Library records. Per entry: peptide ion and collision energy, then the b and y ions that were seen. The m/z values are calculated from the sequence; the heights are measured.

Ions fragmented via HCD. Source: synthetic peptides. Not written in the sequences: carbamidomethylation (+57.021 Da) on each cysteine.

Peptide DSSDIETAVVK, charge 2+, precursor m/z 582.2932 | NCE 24
[147.113, 15] y1+
[203.066, 50] b2+
[246.181, 19] y2+
[290.098, 7] b3+
[345.250, 7] y3+
[380.234, 8] y7++
[405.125, 39] b4+
[416.287, 7] y4+
[437.748, 1] y8++
[481.264, 18] y9++
[517.334, 26] y5+
[518.209, 17] b5+
[524.780, 5] y10++
[646.377, 100] y6+
[647.252, 5] b6+
[748.300, 2] b7+
[759.461, 47] y7+
[819.337, 3] b8+
[874.488, 47] y8+
[918.405, 6] b9+
[961.520, 61] y9+
[1017.474, 2] b10+
[1048.552, 1] y10+

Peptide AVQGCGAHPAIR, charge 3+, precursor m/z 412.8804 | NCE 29
[171.113, 22] b2+
[175.119, 32] y1+
[228.650, 4] y4++
[288.203, 3] y2+
[297.180, 15] y5++
[299.171, 2] b3+
[361.209, 23] y7++
[441.224, 19] y8++
[456.293, 100] y4+
[469.735, 46] y9++
[533.764, 13] y10++
[593.352, 25] y5+
[664.389, 8] y6+
[721.410, 20] y7+
[881.441, 8] y8+
[938.463, 3] y9+

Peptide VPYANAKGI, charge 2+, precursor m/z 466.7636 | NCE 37
[132.102, 17] y1+
[189.123, 39] y2+
[197.128, 37] b2+
[317.218, 89] y3+
[360.192, 7] b3+
[368.703, 2] y7++
[388.255, 35] y4+
[417.229, 77] y8++
[431.229, 4] b4+
[502.298, 34] y5+
[545.272, 4] b5+
[573.336, 100] y6+
[616.309, 3] b6+
[736.399, 80] y7+
[833.452, 16] y8+

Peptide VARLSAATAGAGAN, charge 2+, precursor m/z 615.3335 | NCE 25
[133.061, 16] y1+
[171.113, 1] b2+
[204.098, 8] y2+
[261.119, 18] y3+
[327.214, 4] b3+
[332.156, 7] y4+
[385.730, 2] b8++
[389.178, 16] y5+
[421.248, 7] b9++
[440.298, 4] b4+
[449.759, 55] b10++
[460.215, 10] y6+
[485.277, 48] b11++
[513.788, 100] b12++
[527.330, 6] b5+
[549.307, 26] b13++
[561.263, 7] y7+
[598.367, 7] b6+
[632.300, 2] y8+
[669.404, 24] b7+
[703.337, 1] y9+
[770.452, 23] b8+
[790.369, 1] y10+
[841.489, 43] b9+
[898.510, 24] b10+
[903.453, 1] y11+
[969.548, 33] b11+
[1026.569, 15] b12+
[1059.554, 1] y12+
[1097.606, 5] b13+

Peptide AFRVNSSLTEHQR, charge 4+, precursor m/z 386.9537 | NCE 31
[175.119, 26] y1+
[188.111, 4] b3++
[219.113, 4] b2+
[220.622, 27] y3++
[285.143, 5] y4++
[294.666, 1] b5++
[303.178, 34] y2+
[335.667, 40] y5++
[338.182, 2] b6++
[375.214, 17] b3+
[392.209, 21] y6++
[435.725, 14] y7++
[438.240, 3] b8++
[440.236, 77] y3+
[442.901, 10] y11+++
[474.282, 10] b4+
[479.241, 10] y8++
[491.923, 18] y12+++
[536.263, 1] y9++
[569.279, 58] y4+
[588.325, 13] b5+
[670.327, 100] y5+
[762.389, 2] b7+
[783.411, 14] y6+
[870.443, 4] y7+
[875.473, 1] b8+
[957.475, 1] y8+

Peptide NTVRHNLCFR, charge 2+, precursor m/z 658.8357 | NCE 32
[175.119, 88] y1+
[216.098, 38] b2+
[322.187, 38] y2+
[471.267, 47] b4+
[498.246, 38] b8++
[595.302, 36] y4+
[709.345, 35] y5+
[835.453, 27] b7+
[846.404, 100] y6+
[1142.552, 31] b9+

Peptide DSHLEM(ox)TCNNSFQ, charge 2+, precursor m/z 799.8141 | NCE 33
[147.076, 100] y1+
[294.145, 35] y2+
[340.125, 32] b3+
[415.671, 3] b7++
[453.209, 26] b4+
[495.220, 6] y4+
[582.252, 34] b5+
[609.729, 5] b10++
[653.245, 9] b11++
[729.287, 19] b6+
[830.335, 11] b7+
[990.366, 6] b8+
[1104.408, 8] b9+
[1218.451, 4] b10+
[1305.483, 3] b11+

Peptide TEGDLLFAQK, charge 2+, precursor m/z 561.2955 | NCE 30
[147.113, 19] y1+
[231.098, 54] b2+
[275.171, 9] y2+
[288.119, 5] b3+
[346.208, 19] y3+
[403.146, 8] b4+
[493.277, 29] y4+
[516.230, 4] b5+
[606.361, 20] y5+
[719.445, 16] y6+
[834.472, 8] y7+
[891.493, 100] y8+
[1020.536, 8] y9+

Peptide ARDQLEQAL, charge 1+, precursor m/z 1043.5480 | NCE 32
[228.146, 34] b2+
[343.172, 87] b3+
[471.231, 19] b4+
[713.358, 100] b6+
[841.416, 31] b7+
[912.453, 23] b8+